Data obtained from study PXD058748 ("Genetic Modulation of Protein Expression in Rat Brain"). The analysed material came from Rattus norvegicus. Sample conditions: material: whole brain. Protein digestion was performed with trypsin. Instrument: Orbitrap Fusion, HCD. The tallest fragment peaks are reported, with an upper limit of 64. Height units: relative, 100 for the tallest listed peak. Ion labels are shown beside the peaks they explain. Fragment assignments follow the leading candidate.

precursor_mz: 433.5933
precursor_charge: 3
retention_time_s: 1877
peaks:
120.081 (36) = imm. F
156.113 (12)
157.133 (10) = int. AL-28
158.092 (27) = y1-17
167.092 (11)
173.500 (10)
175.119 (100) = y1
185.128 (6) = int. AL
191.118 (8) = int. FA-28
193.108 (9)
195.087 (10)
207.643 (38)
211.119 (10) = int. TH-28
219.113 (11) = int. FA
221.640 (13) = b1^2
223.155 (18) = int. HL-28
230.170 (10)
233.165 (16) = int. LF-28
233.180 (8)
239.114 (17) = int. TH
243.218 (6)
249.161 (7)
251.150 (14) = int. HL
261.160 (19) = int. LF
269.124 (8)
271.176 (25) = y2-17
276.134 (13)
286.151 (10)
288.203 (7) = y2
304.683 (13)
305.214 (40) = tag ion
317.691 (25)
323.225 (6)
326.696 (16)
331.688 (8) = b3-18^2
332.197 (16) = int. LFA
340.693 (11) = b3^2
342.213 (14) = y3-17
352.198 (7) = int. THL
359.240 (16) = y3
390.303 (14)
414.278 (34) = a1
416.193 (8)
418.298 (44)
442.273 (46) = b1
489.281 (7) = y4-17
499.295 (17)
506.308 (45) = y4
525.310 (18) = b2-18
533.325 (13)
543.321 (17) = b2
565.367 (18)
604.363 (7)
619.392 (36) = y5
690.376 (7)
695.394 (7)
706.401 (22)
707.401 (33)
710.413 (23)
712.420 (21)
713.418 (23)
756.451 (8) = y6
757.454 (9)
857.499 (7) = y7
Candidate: [TMTpro]-HTHLFALR
Estimated confidence: 99%
Mods: a TMTpro tag on the N-terminus
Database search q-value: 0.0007
Stretches of unproven order: none